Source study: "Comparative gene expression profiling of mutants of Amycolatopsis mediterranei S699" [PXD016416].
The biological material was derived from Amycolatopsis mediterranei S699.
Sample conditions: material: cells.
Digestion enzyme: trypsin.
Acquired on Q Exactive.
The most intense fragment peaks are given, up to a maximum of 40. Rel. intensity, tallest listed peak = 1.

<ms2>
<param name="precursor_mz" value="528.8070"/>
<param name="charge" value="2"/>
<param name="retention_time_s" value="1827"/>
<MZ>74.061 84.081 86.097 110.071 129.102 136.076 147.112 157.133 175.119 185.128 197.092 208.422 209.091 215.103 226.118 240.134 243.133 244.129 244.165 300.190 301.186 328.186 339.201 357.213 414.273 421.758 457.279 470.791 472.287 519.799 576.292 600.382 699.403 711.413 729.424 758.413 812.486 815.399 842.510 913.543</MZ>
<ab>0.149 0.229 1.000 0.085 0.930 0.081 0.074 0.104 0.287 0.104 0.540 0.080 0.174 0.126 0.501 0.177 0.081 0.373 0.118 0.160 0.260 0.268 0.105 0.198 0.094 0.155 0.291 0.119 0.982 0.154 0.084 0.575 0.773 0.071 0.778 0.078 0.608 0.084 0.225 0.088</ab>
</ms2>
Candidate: (ac)-TALEKPVTR (prob. 0.99)
Modified residues: acetylation on the N-terminus
Molecular formula: C46H81N13O15
Intensity explained: 56%
Cleavages seen: 6 of 8
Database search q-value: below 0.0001
From protein: Methyltransferase (RAM_16485, A0A9R0NWE2)
Taxon: Amycolatopsis mediterranei
Observed mass: 1055.599 Da
Order not shown by the fragments: P6-T8
Explained peaks: 86.097 is imm(L/I), 472.287 is y4, 729.424 is y6, 600.382 is y5, 197.092 is b2-H2O, 457.279 is y8++, 175.119 is y1, 328.186 is b3, 84.081 is imm(K-NH3), 842.510 is y7, 300.190 is a3, 421.758 is y7++, 519.799 is p-H2O++, 74.061 is imm(T), 215.103 is b2, 157.133 is AL-CO internal, 185.128 is AL internal, 913.543 is y8, 243.133 is LE internal, 711.413 is y6-H2O